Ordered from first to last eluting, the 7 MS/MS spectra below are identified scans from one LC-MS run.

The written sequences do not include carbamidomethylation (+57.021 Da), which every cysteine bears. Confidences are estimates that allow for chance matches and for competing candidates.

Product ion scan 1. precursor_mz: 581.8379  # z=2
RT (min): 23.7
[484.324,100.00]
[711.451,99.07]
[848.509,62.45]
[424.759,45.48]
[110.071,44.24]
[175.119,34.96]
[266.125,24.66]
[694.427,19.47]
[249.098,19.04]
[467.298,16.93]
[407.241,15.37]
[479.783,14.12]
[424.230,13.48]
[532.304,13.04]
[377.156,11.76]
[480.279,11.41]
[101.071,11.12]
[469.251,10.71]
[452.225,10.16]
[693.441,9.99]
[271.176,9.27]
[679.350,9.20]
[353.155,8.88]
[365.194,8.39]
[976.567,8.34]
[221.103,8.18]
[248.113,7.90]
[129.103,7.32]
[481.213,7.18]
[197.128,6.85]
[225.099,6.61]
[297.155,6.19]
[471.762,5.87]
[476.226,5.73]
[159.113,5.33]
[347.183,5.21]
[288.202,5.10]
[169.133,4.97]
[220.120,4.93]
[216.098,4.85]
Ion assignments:
| m/z | ion |
|---|---|
| 175.119 | y1 |
| 288.202 | y2 |
| 484.324 | y4 |
| 711.451 | y6 |
| 848.509 | y7 |
| 424.759 | y7^2 |
| 976.567 | y8 |
| 532.304 | y9^2 |
| 452.225 | b4 |
| 679.350 | b6 |
| 271.176 | y2-NH3 |
| 467.298 | y4-NH3 |
| 694.427 | y6-NH3 |
| 480.279 | y8-NH3^2 |
| 297.155 | b3-H2O |
| 159.113 | a2 |
| 424.230 | a4 |
| 169.133 | internal VP-CO |
| 197.128 | internal VP |
| 216.098 | internal SQ |
| 266.125 | internal QH |
| 353.155 | internal SQH |
| 365.194 | internal HQV |
| 481.213 | internal SQHQ |
| 101.071 | immonium Q |
| 110.071 | immonium H |
Possible sequences:
#1 VSQHQVPVLR (99%)
Modifications: none | Mass error: -0.5 ppm | Cleavages seen: 7 of 9

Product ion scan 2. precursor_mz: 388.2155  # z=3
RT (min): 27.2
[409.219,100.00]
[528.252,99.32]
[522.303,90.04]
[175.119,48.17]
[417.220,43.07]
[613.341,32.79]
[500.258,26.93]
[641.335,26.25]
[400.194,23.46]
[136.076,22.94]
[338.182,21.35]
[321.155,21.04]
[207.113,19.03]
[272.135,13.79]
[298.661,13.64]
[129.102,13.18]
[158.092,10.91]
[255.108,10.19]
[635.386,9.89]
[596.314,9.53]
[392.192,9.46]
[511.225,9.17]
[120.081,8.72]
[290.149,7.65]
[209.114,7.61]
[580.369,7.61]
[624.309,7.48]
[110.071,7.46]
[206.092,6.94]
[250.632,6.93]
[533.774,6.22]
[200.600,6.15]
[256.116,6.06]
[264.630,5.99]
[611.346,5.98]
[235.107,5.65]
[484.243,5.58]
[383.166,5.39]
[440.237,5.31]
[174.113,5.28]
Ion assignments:
| m/z | ion |
|---|---|
| 175.119 | y1 |
| 338.182 | y2 |
| 409.219 | y3 |
| 522.303 | y4 |
| 635.386 | y5 |
| 272.135 | b2 |
| 400.194 | b3 |
| 200.600 | b3^2 |
| 528.252 | b4 |
| 264.630 | b4^2 |
| 641.335 | b5 |
| 158.092 | y1-NH3 |
| 321.155 | y2-NH3 |
| 392.192 | y3-NH3 |
| 255.108 | b2-NH3 |
| 383.166 | b3-NH3 |
| 511.225 | b4-NH3 |
| 256.116 | b4-NH3^2 |
| 624.309 | b5-NH3 |
| 500.258 | a4 |
| 613.341 | a5 |
| 207.113 | internal AY-CO |
| 235.107 | internal AY |
| 136.076 | immonium Y |
Possible sequences:
#1 DRQQLLAYR (99%)
Modifications: none | Mass error: -0.7 ppm | Cleavages seen: 7 of 8

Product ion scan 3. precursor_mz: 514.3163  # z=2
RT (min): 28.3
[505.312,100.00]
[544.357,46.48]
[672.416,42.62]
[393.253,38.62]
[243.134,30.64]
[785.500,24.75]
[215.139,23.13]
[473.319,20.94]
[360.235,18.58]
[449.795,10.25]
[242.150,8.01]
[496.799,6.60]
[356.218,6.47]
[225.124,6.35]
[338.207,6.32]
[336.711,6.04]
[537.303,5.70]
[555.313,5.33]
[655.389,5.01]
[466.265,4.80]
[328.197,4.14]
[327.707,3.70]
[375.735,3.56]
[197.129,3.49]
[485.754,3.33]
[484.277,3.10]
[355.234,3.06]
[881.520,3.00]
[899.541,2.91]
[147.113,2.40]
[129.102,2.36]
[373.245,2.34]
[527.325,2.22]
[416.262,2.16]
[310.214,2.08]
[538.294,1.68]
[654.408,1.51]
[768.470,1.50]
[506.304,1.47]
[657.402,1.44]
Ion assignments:
| m/z | ion |
|---|---|
| 147.113 | y1 |
| 360.235 | y3 |
| 473.319 | y4 |
| 544.357 | y5 |
| 672.416 | y6 |
| 336.711 | y6^2 |
| 785.500 | y7 |
| 393.253 | y7^2 |
| 449.795 | y8^2 |
| 243.134 | b2 |
| 356.218 | b3 |
| 484.277 | b4 |
| 555.313 | b5 |
| 881.520 | b8 |
| 129.102 | y1-H2O |
| 527.325 | y5-NH3 |
| 655.389 | y6-NH3 |
| 328.197 | y6-NH3^2 |
| 768.470 | y7-NH3 |
| 225.124 | b2-H2O |
| 338.207 | b3-H2O |
| 466.265 | b4-H2O |
| 537.303 | b5-H2O |
| 215.139 | a2 |
| 505.312 | prec-H2O^2 |
| 242.150 | internal LQ |
| 355.234 | internal LLQ |
Possible sequences:
#1 ELLQAIGRK (99%)
Modifications: none | Mass error: -0.5 ppm | Cleavages seen: 7 of 8

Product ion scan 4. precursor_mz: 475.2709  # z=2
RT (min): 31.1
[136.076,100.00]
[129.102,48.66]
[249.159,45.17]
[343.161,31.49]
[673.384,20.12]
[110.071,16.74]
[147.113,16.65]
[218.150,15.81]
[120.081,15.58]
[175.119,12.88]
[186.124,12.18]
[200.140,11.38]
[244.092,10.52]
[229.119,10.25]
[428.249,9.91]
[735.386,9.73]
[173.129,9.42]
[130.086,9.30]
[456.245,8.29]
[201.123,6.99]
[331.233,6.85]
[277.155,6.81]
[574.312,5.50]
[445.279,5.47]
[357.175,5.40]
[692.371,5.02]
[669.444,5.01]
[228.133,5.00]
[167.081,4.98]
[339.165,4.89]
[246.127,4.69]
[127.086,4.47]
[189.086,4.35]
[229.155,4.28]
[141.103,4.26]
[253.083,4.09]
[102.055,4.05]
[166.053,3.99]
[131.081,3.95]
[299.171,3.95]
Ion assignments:
| m/z | ion |
|---|---|
| 147.113 | y1 |
| 218.150 | y2 |
| 331.233 | y3 |
| 445.279 | y4 |
| 574.312 | y5 |
| 673.384 | y6 |
| 277.155 | b2 |
| 129.102 | y1-H2O |
| 130.086 | y1-NH3 |
| 200.140 | y2-H2O |
| 201.123 | y2-NH3 |
| 428.249 | y4-NH3 |
| 249.159 | a2 |
| 228.133 | internal NI |
| 229.119 | internal VE |
| 244.092 | internal EN |
| 299.171 | internal NIA |
| 339.165 | internal ENI-H2O |
| 343.161 | internal VEN |
| 357.175 | internal ENI |
| 456.245 | internal IVEN |
| 102.055 | immonium E |
| 136.076 | immonium Y |
Possible sequences:
#1 YIVENIAK (99%)
Modifications: none | Mass error: -0.8 ppm | Cleavages seen: 6 of 7

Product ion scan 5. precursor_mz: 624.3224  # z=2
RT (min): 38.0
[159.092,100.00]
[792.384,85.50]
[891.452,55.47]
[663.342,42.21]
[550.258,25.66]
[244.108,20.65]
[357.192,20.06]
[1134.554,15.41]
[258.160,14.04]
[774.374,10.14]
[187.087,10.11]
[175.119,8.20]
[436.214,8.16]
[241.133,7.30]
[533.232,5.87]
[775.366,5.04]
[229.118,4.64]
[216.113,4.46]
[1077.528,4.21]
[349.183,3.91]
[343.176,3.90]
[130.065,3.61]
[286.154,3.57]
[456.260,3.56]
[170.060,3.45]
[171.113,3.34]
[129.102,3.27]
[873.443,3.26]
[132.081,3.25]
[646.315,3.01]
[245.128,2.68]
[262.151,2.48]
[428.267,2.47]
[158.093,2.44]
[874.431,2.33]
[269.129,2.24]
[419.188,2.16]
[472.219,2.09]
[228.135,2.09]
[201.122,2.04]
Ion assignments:
| m/z | ion |
|---|---|
| 175.119 | y1 |
| 262.151 | y2 |
| 349.183 | y3 |
| 436.214 | y4 |
| 550.258 | y5 |
| 663.342 | y6 |
| 792.384 | y7 |
| 891.452 | y8 |
| 1077.528 | y9 |
| 1134.554 | y10 |
| 171.113 | b2 |
| 357.192 | b3 |
| 456.260 | b4 |
| 158.093 | y1-NH3 |
| 245.128 | y2-NH3 |
| 419.188 | y4-NH3 |
| 533.232 | y5-NH3 |
| 646.315 | y6-NH3 |
| 774.374 | y7-H2O |
| 873.443 | y8-H2O |
| 874.431 | y8-NH3 |
| 428.267 | a4 |
| 201.122 | internal VE-CO |
| 216.113 | internal GW-CO |
| 228.135 | internal IN |
| 229.118 | internal VE |
| 244.108 | internal GW |
| 258.160 | internal WV-CO |
| 286.154 | internal WV |
| 343.176 | internal GWV |
| 472.219 | internal GWVE |
| 159.092 | immonium W |
Possible sequences:
#1 LGWVEINSSSR (99%)
Modifications: none | Mass error: -0.3 ppm | Cleavages seen: 10 of 10

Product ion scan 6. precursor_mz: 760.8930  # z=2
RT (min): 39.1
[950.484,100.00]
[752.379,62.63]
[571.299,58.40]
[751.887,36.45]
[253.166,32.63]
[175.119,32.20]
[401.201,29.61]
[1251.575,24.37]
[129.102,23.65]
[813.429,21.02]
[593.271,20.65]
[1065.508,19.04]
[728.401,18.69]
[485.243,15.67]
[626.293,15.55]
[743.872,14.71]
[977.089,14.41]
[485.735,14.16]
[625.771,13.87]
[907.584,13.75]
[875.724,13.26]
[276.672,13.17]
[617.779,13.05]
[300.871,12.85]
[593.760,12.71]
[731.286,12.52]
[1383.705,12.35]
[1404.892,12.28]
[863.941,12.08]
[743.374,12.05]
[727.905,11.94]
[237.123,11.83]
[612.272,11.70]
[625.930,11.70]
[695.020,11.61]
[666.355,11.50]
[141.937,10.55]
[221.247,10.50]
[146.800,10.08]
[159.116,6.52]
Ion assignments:
| m/z | ion |
|---|---|
| 175.119 | y1 |
| 666.355 | y5 |
| 813.429 | y6 |
| 950.484 | y7 |
| 1065.508 | y8 |
| 1251.575 | y9 |
| 626.293 | y9^2 |
| 571.299 | b4 |
| 485.243 | b7^2 |
| 617.779 | y9-NH3^2 |
| 253.166 | b2-NH3 |
| 751.887 | prec-H2O^2 |
| 752.379 | prec-NH3^2 |
Possible sequences:
#1 LRWDHFNLTYR (99%)
Modifications: none | Mass error: +2.0 ppm | Cleavages seen: 7 of 10

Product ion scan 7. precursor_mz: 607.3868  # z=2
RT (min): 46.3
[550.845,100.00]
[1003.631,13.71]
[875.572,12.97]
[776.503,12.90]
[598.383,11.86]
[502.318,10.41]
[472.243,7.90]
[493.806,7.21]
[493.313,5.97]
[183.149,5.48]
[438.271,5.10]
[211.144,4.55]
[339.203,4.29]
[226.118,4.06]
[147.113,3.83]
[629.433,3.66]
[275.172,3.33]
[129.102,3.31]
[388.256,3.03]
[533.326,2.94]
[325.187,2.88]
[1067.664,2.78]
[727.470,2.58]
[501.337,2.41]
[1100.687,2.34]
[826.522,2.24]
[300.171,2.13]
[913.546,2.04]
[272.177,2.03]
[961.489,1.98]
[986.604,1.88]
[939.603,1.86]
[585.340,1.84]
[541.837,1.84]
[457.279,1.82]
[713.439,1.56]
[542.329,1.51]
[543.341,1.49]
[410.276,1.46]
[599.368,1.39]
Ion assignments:
| m/z | ion |
|---|---|
| 147.113 | y1 |
| 275.172 | y3 |
| 388.256 | y4 |
| 501.337 | y5 |
| 629.433 | y6 |
| 776.503 | y7 |
| 875.572 | y8 |
| 1003.631 | y9 |
| 502.318 | y9^2 |
| 1100.687 | y10 |
| 550.845 | y10^2 |
| 211.144 | b2 |
| 339.203 | b3 |
| 438.271 | b4 |
| 585.340 | b5 |
| 713.439 | b6 |
| 826.522 | b7 |
| 939.603 | b8 |
| 1067.664 | b10 |
| 129.102 | y1-H2O |
| 986.604 | y9-NH3 |
| 493.806 | y9-NH3^2 |
| 542.329 | y10-NH3^2 |
| 183.149 | a2 |
| 410.276 | a4 |
| 598.383 | prec-H2O^2 |
| 226.118 | internal PQ |
| 325.187 | internal PQV |
Possible sequences:
#1 LPQVFKILGAK (99%)
Modifications: none | Mass error: -0.3 ppm | Cleavages seen: 9 of 10

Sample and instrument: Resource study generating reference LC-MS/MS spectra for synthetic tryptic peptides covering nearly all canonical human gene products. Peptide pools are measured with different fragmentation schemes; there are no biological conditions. Recorded for this sample: run type: standard. The fragmentation method was HCD. Source: synthetic peptides.